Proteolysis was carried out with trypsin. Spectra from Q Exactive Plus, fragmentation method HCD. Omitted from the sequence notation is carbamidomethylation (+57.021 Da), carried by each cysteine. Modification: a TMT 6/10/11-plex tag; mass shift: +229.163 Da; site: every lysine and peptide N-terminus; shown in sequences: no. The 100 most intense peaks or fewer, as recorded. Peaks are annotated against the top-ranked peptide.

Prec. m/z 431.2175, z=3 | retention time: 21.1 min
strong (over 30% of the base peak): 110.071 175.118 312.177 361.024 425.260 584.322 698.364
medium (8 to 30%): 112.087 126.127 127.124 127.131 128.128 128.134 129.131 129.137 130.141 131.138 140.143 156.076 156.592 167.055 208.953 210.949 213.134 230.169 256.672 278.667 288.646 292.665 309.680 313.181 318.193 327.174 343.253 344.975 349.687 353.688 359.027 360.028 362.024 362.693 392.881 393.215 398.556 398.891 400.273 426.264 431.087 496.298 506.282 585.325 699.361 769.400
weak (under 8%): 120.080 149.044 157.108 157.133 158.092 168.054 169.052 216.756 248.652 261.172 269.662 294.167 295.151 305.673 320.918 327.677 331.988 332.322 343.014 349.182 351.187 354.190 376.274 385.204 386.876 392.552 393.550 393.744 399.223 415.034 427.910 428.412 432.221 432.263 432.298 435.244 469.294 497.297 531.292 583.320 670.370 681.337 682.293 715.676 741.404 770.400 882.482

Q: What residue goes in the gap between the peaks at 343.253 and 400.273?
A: Spacing 57.020 -> glycine (G), residue mass 57.021.

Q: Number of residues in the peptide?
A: It contains 9 residues.

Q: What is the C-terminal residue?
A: That is arginine (R).

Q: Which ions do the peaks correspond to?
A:
- imm(H), 110.071
- imm(R-NH3), 112.087
- reporter ion, 126.127
- reporter ion, 127.124
- reporter ion, 127.131
- reporter ion, 128.128
- reporter ion, 128.134
- reporter ion, 129.131
- reporter ion, 129.137
- reporter ion, 130.141
- reporter ion, 131.138
- y2 2+, 156.592
- y1-H2O, 157.108
- y1-NH3, 158.092
- y1, 175.118
- y3 2+, 213.134
- cleaved tag, 230.169
- y4 2+, 248.652
- y2-H2O, 294.167
- y2-NH3, 295.151
- y5 2+, 305.673
- y2, 312.177
- y2 13C, 313.181
- b1, 343.253
- precursor-H3PO4 3+, 398.556
- precursor-H3PO4 3+ 13C, 398.891
- precursor-H3PO4 3+ 13C2, 399.223
- b2, 400.273
- y3, 425.260
- y3 13C, 426.264
- b3-H3PO4, 469.294
- y4, 496.298
- y4 13C, 497.297
- b4-H3PO4, 584.322
- b4-H3PO4 13C, 585.325
- b4, 682.293
- b5-H3PO4, 698.364
- b5-H3PO4 13C, 699.361
- b6-H3PO4, 769.400
- b6-H3PO4 13C, 770.400
- b7-H3PO4, 882.482

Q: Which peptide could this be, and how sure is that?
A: LGS(ph)DNALHR - high